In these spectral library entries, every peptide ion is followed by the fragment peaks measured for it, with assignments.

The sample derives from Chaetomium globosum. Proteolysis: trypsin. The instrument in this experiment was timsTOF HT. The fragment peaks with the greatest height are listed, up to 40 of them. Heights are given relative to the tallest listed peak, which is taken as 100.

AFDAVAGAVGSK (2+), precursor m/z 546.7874
213.088	5;
258.104	5;
263.103	10 [int. FD];
269.114	6;
286.142	5 [int. DAV];
291.167	15 [y(3)];
334.139	33 [b(3)];
335.137	9;
344.121	6;
374.700	4;
377.178	5 [a(4)];
380.221	8 [y(9)(2+)];
390.234	6 [y(4)];
391.238	10;
405.174	16 [b(4)];
414.200	9;
423.713	5;
446.274	6;
448.237	5;
458.240	7;
461.271	14 [y(5)];
465.728	6;
503.257	7;
505.250	8;
518.291	34 [y(6)];
530.243	7;
530.258	11;
530.264	7;
560.283	5;
589.330	100 [y(7)];
591.333	9;
615.306	5;
664.381	6;
670.386	7 [y(8)-H2O];
688.399	59 [y(8)];
711.263	5;
759.435	20 [y(9)];
831.452	11;
874.460	48 [y(10)];
875.474	19
Match confidence: secure

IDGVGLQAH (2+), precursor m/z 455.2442
221.107	7;
226.118	8 [y(4)-NH3(2+)];
227.113	14 [y(2)];
229.115	15 [b(2)];
246.114	8;
272.125	22 [int. DGV];
286.140	13 [b(3)];
298.147	10;
299.171	19 [int. GLQ];
320.132	6;
337.162	17 [y(3)-H2O];
338.142	11 [y(3)-NH3];
340.209	10;
355.172	40 [y(3)];
370.207	16 [int. GLQA];
372.663	6;
407.607	7;
411.707	9;
414.193	7;
414.235	14 [a(5)];
442.227	22 [b(5)];
468.255	20 [y(4)];
479.278	6;
480.286	7;
481.275	8;
507.271	20;
508.252	18 [y(5)-NH3];
511.212	7;
525.275	100 [y(5)];
553.262	12;
624.347	14 [y(6)];
641.325	13;
646.329	9;
663.346	7;
681.367	78 [y(7)];
778.390	13 [y(8)-H2O];
779.383	13;
796.343	6;
796.392	82 [y(8)];
799.388	9
Match confidence: secure